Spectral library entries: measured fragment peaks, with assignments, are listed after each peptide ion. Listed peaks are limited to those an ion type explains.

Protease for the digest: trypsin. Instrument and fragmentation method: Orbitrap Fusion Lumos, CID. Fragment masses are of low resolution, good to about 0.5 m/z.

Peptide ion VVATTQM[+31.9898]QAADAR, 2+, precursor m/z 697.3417
688.57[100] parent-18^2
598.30[39] y11^2
1124.54[37] y10
1023.39[32] y9
922.41[30] y8
361.16[30] y3
794.43[25] y7
1033.52[25] b10
631.34[21] y6
1148.53[21] b11
562.99[20] y10^2
1195.48[19] y11
246.18[19] y2
503.28[17] y5
432.32[17] y4
1125.47[14] y10 13C
1024.48[14] y9 13C
600.29[12] b6
632.31[12] y6 13C
1196.51[11] y11 13C
Estimated confidence: 0.90